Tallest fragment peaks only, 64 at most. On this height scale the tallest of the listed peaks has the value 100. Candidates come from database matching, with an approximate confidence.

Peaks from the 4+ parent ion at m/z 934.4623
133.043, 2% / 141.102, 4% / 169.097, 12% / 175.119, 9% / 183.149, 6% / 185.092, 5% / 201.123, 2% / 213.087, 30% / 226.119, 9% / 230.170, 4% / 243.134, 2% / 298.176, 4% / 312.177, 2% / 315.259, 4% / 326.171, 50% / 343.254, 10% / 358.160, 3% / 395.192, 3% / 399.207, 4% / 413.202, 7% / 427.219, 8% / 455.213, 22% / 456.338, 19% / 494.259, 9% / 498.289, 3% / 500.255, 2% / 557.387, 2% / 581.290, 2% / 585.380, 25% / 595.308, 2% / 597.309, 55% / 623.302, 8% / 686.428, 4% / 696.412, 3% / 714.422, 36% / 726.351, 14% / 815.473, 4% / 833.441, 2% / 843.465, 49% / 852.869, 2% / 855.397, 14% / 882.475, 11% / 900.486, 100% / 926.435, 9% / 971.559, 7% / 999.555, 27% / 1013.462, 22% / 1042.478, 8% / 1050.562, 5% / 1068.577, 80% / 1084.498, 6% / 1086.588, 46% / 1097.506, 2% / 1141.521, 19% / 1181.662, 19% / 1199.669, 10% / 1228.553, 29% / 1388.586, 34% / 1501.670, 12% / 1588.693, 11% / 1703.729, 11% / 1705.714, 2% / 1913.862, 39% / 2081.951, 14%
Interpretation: (tmt)-LLEEEGVSLPDLEPAPLDSLC(cam)SGASAEEPTSHR
Posterior probability: 0.99
Formula: C156[13C]4H257N40[15N]O59S
Calculated mass: 3733.8196 Da
Mass error: +0.1 ppm
Taxon: Homo sapiens
Observed mass: 3733.820 Da
Stretches of unproven order: P10-E13, P14-A15, P16-L17
Fragment ions: 133.043 -> C(cam) immonium, 141.102 -> internal PA-28, 169.097 -> internal PA, 175.119 -> y1, 185.092 -> internal PD-28, 201.123 -> internal SL, 213.087 -> internal PD, 230.170 -> intact tag, 243.134 -> internal LE, 298.176 -> internal SLP, 312.177 -> y2, 315.259 -> a1, 326.171 -> internal LPD, 343.254 -> b1, 358.160 -> internal DLE, 395.192 -> internal EPAP, 399.207 -> y3, 413.202 -> internal SLPD, 455.213 -> internal PDLE, 456.338 -> b2, 494.259 -> internal PAPLD, 500.255 -> y4, 557.387 -> a3, 581.290 -> internal PAPLDS, 585.380 -> b3, 597.309 -> y5, 623.302 -> internal PDLEPA, 686.428 -> a4, 696.412 -> b4-18, 714.422 -> b4, 726.351 -> y6, 815.473 -> a5, 843.465 -> b5, 855.397 -> y7, 882.475 -> b6-18, 900.486 -> b6, 926.435 -> y8, 971.559 -> a7, 999.555 -> b7, 1013.462 -> y9, 1068.577 -> b8-18, 1084.498 -> y10, 1086.588 -> b8, 1141.521 -> y11, 1181.662 -> b9-18, 1199.669 -> b9, 1228.553 -> y12, 1388.586 -> y13, 1501.670 -> y14, 1588.693 -> y15, 1703.729 -> y16, 1913.862 -> y18, 2081.951 -> y20

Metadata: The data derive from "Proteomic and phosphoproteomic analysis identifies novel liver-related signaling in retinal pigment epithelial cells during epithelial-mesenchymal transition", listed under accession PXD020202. This one is from Homo sapiens. Conditions of this sample: strain: hiPSC-derived retinal pigment epithelium (from IMR-90 fibroblast iPSCs); material: cells. Protein cleavage by trypsin. Mass spectrometer used: Q Exactive. These are deconvoluted peaks, so an ion of higher charge, the precursor included, can appear at its 1+ m/z.